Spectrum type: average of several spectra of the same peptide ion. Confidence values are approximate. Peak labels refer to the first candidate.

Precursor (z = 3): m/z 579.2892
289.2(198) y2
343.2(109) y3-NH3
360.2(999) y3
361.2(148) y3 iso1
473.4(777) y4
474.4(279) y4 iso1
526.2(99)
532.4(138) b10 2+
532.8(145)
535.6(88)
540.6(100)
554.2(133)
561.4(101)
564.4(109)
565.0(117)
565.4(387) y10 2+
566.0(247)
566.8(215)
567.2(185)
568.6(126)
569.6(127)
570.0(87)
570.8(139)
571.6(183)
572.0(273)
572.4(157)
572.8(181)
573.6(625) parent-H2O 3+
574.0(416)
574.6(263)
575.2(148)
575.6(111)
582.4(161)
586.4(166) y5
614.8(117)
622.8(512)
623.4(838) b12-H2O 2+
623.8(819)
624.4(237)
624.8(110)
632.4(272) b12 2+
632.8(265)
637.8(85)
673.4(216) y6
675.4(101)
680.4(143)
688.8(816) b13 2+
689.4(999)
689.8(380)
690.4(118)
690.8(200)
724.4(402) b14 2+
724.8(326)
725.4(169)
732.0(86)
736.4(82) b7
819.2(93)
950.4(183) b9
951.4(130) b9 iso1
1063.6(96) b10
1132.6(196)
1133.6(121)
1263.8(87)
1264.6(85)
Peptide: GM[Oxidation]GTDEETIISILANR
Probability: 99%
PTMs: oxidation on M2
Formula: C71H122N20O28S
Calculated monoisotopic mass: 1734.8458 Da
Intensity explained: 43%
Backbone bonds with an ion: 8 of 15
Stretches of unproven order: G1-E6, T8-I9, N15-R16

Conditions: The sample material stems from Danio rerio. Acquired with CID fragmentation. Low-resolution MS/MS; allow 0.5 m/z on fragment masses.